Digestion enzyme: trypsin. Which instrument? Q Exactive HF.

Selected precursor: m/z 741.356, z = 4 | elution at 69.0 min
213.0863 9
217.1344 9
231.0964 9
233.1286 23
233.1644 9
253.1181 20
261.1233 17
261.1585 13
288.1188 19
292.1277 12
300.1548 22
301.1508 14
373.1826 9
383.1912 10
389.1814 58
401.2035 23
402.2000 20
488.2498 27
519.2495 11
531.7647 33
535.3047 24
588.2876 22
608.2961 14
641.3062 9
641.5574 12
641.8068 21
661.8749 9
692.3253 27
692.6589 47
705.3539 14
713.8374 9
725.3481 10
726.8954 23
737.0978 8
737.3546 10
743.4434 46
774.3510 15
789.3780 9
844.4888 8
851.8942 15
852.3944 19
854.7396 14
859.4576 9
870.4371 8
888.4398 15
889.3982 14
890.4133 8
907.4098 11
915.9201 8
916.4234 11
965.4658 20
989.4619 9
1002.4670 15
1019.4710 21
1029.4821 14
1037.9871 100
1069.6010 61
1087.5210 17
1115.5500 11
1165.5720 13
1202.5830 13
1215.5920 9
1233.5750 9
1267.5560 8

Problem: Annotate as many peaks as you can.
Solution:
- 288.12: GET internal
- 300.15: b3
- 383.19: b4-H2O
- 389.18: PYQ internal
- 401.20: b4
- 488.25: PYQV internal
- 519.25: y13+++
- 588.29: y4
- 692.33: y17+++
- 692.66: y17+++ isotope
- 713.84: y12++
- 725.35: y18+++
- 737.10: precursor-NH3++++
- 737.35: precursor-NH3++++ isotope
- 774.35: y6
- 789.38: b7
- 851.89: y14++
- 852.39: y14++ isotope
- 854.74: y21+++
- 870.44: b8-H2O
- 888.44: b8
- 907.41: y15-NH3++
- 915.92: y15++
- 916.42: y15++ isotope
- 989.46: y16++
- 1002.47: y8
- 1029.48: y17-NH3++
- 1037.99: y17++
- 1087.52: y18++
- 1115.55: y9
- 1202.58: y10

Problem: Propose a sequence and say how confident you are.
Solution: LGETPYQVPFQFESHSLLDADHFER 0.99